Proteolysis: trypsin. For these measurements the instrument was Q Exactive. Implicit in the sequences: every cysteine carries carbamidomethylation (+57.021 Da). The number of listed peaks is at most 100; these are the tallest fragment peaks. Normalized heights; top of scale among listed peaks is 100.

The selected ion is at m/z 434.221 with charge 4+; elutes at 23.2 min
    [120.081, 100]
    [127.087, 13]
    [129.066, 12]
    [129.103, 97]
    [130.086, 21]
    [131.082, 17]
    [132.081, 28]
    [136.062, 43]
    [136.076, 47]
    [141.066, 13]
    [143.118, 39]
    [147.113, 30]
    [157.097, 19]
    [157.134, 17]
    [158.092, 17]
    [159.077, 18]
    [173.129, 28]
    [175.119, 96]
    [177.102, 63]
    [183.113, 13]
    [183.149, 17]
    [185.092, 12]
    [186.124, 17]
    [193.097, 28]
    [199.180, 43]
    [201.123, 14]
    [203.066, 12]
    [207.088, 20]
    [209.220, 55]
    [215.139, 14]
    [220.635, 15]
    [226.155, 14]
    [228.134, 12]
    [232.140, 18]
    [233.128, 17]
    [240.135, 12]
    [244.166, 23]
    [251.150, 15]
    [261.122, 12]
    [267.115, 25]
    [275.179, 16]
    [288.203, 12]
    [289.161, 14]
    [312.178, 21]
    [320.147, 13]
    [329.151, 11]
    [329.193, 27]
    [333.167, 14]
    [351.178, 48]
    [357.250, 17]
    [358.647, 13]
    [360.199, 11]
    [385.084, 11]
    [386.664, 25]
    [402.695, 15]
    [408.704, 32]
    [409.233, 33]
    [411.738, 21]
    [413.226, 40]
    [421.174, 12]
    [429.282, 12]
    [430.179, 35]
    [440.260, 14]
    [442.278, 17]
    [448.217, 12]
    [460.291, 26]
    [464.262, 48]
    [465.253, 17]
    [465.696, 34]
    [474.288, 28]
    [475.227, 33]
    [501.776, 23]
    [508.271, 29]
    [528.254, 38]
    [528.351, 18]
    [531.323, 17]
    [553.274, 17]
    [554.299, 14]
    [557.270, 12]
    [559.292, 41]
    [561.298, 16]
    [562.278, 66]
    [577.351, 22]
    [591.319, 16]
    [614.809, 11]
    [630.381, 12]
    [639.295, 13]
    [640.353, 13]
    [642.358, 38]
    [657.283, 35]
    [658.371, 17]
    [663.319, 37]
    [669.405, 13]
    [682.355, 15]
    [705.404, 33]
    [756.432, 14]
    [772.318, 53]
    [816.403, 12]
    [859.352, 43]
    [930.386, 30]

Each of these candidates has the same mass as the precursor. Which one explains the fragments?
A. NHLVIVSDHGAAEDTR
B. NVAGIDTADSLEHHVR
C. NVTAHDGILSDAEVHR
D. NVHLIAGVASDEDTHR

D

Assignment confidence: 99%
Peak labels: 158.092 -> y1-NH3; 175.119 -> y1; 186.124 -> a2; 228.134 -> AGV internal; 312.178 -> y2; 320.147 -> y5-H2O²⁺; 329.151 -> y5²⁺; 333.167 -> b3-H2O; 351.178 -> b3; 386.664 -> y6²⁺; 413.226 -> y3; 421.174 -> y7-H2O²⁺; 430.179 -> y7²⁺; 464.262 -> b4; 465.696 -> y8²⁺; 528.254 -> y4; 577.351 -> b5; 630.381 -> b6-H2O; 639.295 -> y5-H2O; 705.404 -> b7; 772.318 -> y6; 859.352 -> y7; 930.386 -> y8